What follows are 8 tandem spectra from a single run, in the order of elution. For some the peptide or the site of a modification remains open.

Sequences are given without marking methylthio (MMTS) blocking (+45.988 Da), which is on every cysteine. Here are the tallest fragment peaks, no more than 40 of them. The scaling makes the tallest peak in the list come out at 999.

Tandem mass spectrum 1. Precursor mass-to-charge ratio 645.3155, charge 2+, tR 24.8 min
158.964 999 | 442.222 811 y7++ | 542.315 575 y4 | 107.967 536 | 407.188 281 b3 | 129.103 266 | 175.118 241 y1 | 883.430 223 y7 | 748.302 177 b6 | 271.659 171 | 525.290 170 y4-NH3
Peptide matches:
1) KYDPEDPNRR, high
Molecular formula: C54H84N18O19

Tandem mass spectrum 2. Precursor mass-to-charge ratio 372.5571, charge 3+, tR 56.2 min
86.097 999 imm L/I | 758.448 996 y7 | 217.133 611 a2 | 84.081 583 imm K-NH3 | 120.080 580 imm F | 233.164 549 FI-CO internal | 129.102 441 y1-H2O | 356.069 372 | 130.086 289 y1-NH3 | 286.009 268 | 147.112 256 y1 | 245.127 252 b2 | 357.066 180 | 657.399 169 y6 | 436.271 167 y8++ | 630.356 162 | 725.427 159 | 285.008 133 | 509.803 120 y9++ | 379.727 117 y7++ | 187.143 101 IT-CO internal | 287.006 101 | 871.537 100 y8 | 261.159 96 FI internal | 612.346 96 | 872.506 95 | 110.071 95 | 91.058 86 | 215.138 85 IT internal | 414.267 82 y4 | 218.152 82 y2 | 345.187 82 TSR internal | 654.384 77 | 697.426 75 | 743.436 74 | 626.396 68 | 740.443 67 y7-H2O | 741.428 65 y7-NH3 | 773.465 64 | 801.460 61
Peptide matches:
1) PFITSRPVAK, very high
Molecular formula: C52H86N14O13

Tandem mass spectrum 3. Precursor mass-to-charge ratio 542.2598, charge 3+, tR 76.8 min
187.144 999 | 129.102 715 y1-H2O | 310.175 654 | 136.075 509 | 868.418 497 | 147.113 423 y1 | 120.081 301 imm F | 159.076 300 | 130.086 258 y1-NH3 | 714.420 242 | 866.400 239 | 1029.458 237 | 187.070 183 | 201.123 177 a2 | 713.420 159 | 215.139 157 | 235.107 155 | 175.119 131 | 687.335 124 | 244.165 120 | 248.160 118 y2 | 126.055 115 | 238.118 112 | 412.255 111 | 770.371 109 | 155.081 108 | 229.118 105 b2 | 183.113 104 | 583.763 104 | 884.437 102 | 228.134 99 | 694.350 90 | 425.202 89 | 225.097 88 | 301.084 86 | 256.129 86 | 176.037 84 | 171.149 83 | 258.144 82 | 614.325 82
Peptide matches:
1) LDFNSDDEKEALTK, low

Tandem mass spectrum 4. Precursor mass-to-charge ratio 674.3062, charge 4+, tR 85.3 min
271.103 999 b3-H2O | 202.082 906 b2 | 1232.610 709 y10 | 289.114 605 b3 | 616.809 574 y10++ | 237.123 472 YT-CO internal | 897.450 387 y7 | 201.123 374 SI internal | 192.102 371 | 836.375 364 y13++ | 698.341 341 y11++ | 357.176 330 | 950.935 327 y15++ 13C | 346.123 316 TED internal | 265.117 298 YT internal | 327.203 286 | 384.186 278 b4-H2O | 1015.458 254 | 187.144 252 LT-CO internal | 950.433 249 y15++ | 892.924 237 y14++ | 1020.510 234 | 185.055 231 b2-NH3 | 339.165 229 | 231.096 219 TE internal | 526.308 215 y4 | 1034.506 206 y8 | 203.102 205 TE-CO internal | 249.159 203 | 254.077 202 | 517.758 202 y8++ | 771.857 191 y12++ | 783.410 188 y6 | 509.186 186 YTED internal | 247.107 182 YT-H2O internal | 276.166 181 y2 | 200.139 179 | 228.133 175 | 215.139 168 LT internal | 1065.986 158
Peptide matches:
1) SNSIYTEDIEM[+15.9949]YPTHNEQHLTR, very high
Molecular formula: C114H172N32O42S

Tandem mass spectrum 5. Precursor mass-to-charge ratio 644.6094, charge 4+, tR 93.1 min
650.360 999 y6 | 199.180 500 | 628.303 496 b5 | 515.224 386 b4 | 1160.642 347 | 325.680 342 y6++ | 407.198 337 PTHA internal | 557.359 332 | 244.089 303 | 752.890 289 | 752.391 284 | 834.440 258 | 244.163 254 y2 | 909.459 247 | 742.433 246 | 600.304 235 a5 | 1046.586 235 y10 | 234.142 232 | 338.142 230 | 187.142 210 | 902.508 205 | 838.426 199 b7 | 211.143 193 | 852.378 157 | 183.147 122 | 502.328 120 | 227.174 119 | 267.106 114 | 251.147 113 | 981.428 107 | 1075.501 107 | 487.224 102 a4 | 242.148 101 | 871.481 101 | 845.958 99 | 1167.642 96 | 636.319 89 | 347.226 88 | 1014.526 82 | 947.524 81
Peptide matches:
1) FTEHIPLALQNHKPVSIPTHAPK, low

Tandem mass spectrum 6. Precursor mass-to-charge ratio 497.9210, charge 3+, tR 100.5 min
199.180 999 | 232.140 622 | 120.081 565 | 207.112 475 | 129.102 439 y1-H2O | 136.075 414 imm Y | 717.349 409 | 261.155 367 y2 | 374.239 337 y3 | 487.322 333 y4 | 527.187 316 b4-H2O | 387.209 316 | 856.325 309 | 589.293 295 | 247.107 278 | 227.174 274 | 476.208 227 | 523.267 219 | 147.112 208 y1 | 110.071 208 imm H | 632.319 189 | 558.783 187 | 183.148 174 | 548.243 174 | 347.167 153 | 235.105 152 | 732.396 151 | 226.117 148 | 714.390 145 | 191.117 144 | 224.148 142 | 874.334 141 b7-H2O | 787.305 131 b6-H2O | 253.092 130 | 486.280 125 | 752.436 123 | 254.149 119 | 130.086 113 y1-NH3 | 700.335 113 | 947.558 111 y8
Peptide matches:
1) EYDHPYSLLLNK, high
Molecular formula: C69H102N16O21

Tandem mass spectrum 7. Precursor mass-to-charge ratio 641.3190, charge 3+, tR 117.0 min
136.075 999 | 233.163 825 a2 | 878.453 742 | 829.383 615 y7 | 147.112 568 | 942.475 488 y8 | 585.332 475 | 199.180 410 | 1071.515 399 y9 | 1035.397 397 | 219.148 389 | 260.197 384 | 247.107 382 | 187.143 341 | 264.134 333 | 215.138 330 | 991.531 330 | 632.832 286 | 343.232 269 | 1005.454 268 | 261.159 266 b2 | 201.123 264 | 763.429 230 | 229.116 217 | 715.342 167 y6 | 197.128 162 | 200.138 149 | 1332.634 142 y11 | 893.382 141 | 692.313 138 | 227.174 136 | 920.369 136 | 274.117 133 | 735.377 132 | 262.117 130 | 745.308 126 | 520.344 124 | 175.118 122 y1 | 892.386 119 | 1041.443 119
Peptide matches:
1) IFTDLNFEINSNHTTR, high
Molecular formula: C84H128N24O28

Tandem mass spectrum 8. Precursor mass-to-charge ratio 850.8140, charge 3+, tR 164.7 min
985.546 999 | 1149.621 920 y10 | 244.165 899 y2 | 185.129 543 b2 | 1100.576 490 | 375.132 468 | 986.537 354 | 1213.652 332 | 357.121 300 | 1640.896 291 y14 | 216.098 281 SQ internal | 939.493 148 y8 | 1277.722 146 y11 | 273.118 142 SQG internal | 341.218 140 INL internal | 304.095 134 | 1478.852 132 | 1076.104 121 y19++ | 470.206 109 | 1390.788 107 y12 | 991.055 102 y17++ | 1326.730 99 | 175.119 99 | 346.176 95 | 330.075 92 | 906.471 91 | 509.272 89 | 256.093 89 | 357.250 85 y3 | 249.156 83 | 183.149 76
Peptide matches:
1) LASQGINLLYSLKPLFFSSNLPK, high
Molecular formula: C121H192N28O32

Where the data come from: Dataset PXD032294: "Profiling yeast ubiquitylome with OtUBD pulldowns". The origin of the sample is Saccharomyces cerevisiae. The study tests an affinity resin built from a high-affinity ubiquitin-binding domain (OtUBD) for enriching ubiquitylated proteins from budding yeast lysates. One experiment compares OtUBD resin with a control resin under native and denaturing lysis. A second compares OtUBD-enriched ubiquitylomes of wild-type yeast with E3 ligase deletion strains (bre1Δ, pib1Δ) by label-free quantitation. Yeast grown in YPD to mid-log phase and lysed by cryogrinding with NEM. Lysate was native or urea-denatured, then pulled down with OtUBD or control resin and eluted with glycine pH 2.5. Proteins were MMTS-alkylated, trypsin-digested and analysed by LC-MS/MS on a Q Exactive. The sample: material: whole cell lysate, affinity pulldown eluate; medium: YPD; time: mid-exponential phase. Enzyme: trypsin. The data come from Q Exactive.